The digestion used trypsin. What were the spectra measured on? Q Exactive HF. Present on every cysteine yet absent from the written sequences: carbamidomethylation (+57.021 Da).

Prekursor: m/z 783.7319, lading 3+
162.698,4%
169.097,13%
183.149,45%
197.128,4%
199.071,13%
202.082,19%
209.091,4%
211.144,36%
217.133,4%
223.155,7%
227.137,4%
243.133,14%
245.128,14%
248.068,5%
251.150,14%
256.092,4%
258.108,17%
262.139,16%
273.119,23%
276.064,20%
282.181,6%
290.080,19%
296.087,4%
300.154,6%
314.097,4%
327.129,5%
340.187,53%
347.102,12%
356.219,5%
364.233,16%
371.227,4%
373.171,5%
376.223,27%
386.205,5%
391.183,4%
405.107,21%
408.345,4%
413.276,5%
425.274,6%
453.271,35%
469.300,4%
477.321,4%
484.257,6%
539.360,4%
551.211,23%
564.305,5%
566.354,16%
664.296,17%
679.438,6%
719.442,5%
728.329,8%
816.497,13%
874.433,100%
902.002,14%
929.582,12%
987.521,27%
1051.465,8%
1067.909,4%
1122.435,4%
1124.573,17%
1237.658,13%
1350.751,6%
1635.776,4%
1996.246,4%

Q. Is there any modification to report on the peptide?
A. No, none to report.

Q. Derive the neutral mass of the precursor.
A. That works out to 2348.174 Da: (m/z − 1.00728) × 3.

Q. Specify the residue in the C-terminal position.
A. K, lysine.

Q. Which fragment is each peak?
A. y2 +DK (262.139), y3 +E (391.183), y4 +C (551.211), y5 +L (664.296), y7 +PL (874.433), y8 +L (987.521), y9 +H (1124.573), y10 +L (1237.658), y11 +L (1350.751), y15^2+ (902.002), b3 +AAD (258.108), y3-18 (373.171), internal EPI (340.187), internal ADC (347.102), internal IEI (356.219), internal LLH (364.233), internal DCE (405.107), internal PIEI (453.271), internal IEIL (469.300), internal ILLH (477.321), internal PLLC (484.257), internal PIEIL (566.354), internal PIEILL (679.438), internal PLLCED (728.329)

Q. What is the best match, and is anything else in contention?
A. AADCEPIEILLHLPLLCEDK (almost certain)

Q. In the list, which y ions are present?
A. y2, y3, y4, y5, y7, y8, y9, y10, y11 and y15.

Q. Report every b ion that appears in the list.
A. b3.